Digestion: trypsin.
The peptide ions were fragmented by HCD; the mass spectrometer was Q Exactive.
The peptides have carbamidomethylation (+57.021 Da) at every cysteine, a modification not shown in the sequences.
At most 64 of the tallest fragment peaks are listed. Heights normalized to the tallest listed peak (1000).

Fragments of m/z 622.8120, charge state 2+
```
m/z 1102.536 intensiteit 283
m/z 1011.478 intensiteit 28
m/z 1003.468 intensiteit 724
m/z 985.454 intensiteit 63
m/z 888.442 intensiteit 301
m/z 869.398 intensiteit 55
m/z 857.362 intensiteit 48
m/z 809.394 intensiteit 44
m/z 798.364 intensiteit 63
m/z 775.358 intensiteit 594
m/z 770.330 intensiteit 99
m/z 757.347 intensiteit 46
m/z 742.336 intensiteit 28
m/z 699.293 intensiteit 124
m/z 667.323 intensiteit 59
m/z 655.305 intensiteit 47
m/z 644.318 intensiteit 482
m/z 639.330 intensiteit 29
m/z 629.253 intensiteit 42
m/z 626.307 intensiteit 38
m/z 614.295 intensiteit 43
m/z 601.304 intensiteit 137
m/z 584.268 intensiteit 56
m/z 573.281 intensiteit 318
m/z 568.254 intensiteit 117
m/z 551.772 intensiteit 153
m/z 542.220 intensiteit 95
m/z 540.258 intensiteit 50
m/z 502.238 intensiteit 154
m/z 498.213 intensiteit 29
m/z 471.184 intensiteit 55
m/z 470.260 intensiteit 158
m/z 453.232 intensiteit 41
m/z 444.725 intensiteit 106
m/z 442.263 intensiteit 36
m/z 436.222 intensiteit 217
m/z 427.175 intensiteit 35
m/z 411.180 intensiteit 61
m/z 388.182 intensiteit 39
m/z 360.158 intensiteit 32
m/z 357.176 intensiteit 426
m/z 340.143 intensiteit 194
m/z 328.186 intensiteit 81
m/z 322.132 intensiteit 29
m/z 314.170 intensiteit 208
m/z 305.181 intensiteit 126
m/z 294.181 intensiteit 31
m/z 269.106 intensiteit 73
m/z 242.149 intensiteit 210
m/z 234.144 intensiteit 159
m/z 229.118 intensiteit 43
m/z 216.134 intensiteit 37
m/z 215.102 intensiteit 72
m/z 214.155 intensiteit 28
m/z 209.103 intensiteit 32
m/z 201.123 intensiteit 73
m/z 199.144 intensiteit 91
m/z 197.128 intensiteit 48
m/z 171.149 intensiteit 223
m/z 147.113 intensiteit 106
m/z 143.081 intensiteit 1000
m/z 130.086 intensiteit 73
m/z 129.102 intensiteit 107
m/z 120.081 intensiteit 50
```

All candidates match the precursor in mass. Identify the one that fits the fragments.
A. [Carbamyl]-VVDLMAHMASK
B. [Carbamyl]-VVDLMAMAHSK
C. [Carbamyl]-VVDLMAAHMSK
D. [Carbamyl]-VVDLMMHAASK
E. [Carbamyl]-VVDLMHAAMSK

A = [Carbamyl]-VVDLMAHMASK. The counts of b and y ions that match are 21 for A, 18 for B, 18 for C, 19 for D and 19 for E.

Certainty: 85%
Assigned peaks: y1-18 = 129.102; y1-17 = 130.086; b1 = 143.081; y1 = 147.113; int DL-28 = 201.123; int AH = 209.103; a2 = 214.155; int VD = 215.102; y2-18 = 216.134; int DL = 229.118; y2 = 234.144; b2 = 242.149; int HM = 269.106; y3 = 305.181; int VDL = 328.186; int MAH = 340.143; b3 = 357.176; int DLM = 360.158; y7(2+) = 388.182; int AHMA = 411.180; int HMAS = 427.175; y4 = 436.222; a4 = 442.263; y8(2+) = 444.725; b4 = 470.260; int MAHM = 471.184; y9(2+) = 502.238; y10(2+) = 551.772; y5 = 573.281; b5 = 601.304; precursor-17(2+) = 614.295; y6-18 = 626.307; y6 = 644.318; y7-18 = 757.347; y7 = 775.358; b7 = 809.394; y8 = 888.442; y9-18 = 985.454; y9 = 1003.468; b9 = 1011.478; y10 = 1102.536